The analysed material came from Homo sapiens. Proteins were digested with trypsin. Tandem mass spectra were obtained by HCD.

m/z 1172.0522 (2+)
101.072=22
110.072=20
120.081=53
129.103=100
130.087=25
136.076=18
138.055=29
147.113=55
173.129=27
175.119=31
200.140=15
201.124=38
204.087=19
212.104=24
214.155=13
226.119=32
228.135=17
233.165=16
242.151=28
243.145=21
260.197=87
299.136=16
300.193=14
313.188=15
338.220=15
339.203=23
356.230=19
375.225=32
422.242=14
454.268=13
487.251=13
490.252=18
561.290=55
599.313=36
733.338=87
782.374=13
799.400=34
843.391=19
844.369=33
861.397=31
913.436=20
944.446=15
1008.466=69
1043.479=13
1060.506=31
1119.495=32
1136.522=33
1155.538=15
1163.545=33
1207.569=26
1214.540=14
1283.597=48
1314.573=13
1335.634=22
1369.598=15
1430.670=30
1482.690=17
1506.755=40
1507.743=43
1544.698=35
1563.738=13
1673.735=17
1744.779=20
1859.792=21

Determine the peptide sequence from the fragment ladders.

The neutral mass calculated from the precursor m/z 1172.0522 and charge 2+ is 2342.090 Da.

y series, C-terminal end first, starting from the mass of water plus a proton (19.018):
y1 147.113: +128.095 = K
y2 260.197: +113.084 = L/I
y3 375.225: +115.028 = D
y4 490.252: +115.027 = D
y5 561.290: +71.038 = A
y7 733.338: +172.048 = tentatively D + G, order unknown
y8 861.397: +128.059 = Q
y9 1008.466: +147.069 = F
y10 1136.522: +128.056 = Q
y11 1283.597: +147.075 = F
y12 1430.670: +147.073 = F
y13 1544.698: +114.028 = N
y14 1673.735: +129.037 = E
y15 1744.779: +71.044 = A
y16 1859.792: +115.013 = D
Subtracting the last y ion from MH+: 483.31 = a stretch that the mass alone does not identify

From a start of one proton (1.007), the b ions read from the N-terminal end:
b2 243.145: +242.138 = tentatively E + L/I, or K + N, order unknown
b3 356.230: +113.085 = L/I
b5 599.313: +243.083 = tentatively D + Q, or E + N, or G + W, order unknown
b7 799.400: +200.087 = tentatively A + E, order unknown
b8 913.436: +114.036 = N
b9 1060.506: +147.070 = F
b10 1207.569: +147.063 = F
b11 1335.634: +128.065 = Q
b12 1482.690: +147.056 = F

Across the two ladders, b 356.230 to the complement of y 1859.792: 128.08 = Q

So far the sequence reads [242.138]LQDAENFFQFQ[172.048]ADDLK, with masses in place of the unread parts. Mass does not tell L from I, so L stands for either.

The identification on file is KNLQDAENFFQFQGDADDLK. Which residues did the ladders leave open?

The gap of 242.138 is KN, calculated 242.138.
The gap of 172.048 is GD, calculated 172.048.
The whole peptide comes to 2342.082 Da, against 2342.090 measured.

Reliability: 99%
Fragment annotation:
- y1-H2O, 129.103
- y2, 260.197
- y7, 733.338
- y9, 1008.466
- y5, 561.290
- y1, 147.113
- F immonium, 120.081
- y11, 1283.597
- b5, 599.313
- y13, 1544.698
- b7, 799.400
- y10, 1136.522
- precursor-NH3²⁺, 1163.545
- y8-NH3, 844.369
- y10-NH3, 1119.495
- b2-NH3, 226.119
- y3, 375.225
- y8, 861.397
- b9, 1060.506
- y12, 1430.670
- internal LQ, 242.151
- b10, 1207.569
- y1-NH3, 130.087
- b3-NH3, 339.203
- Q immonium, 101.072
- b11, 1335.634
- y16, 1859.792
- b2, 243.145
- y15, 1744.779
- b8, 913.436
- y8-H2O, 843.391
- b3, 356.230
- y4, 490.252
- y14, 1673.735
- internal NL, 228.135
- b12, 1482.690
- b3-H2O, 338.220
- internal NL-CO, 200.140
- b9-NH3, 1043.479
- internal LQ-CO, 214.155
- b7-NH3, 782.374